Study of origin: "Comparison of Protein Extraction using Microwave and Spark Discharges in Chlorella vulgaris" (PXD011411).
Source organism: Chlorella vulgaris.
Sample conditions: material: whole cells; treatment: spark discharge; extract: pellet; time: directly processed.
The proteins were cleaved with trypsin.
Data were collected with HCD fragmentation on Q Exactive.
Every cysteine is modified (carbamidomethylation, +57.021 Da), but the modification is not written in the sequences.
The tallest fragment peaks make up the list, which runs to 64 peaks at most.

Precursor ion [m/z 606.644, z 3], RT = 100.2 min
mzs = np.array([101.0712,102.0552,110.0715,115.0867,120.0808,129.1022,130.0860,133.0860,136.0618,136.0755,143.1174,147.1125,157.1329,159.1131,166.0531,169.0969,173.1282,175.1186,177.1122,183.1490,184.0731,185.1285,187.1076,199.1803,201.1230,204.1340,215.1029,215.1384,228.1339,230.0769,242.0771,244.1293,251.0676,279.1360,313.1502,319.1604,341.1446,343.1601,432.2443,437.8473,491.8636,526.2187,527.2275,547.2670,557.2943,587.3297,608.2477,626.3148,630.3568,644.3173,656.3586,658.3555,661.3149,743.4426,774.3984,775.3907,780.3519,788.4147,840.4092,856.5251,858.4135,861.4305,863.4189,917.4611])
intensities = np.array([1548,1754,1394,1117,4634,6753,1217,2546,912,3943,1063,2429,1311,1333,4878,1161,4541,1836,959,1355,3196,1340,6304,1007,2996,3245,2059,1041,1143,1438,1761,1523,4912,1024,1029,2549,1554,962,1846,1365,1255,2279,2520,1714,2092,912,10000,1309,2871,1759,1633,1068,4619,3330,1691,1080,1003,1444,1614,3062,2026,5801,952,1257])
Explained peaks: y1-H2O at 129.1022 | y1-NH3 at 130.0860 | y1 at 147.1125 | a2 at 187.1076 | y2 at 204.1340 | b2 at 215.1029 | y3 at 319.1604 | internal LND at 343.1601 | y4 at 432.2443 | y5 at 547.2670 | b5 at 557.2943 | b6 at 656.3586 | y6 at 661.3149 | y7 at 774.3984 | b8-H2O at 840.4092 | b8 at 858.4135 | y8 at 861.4305
Leading candidate: DVDKVVDSVSLNDLDGK - 0.99
Chemical formula: C76H128N20O31
Calculated monoisotopic mass: 1816.9054 Da
Bond coverage: 12 of 16
Protein match: Iron-binding zinc finger CDGSH type domain-containing protein (D9Q98_003208, A0A9D4TSB6)
Protein positions: 44-60
Taxon: Chlorella vulgaris
Neutral mass: 1816.910 Da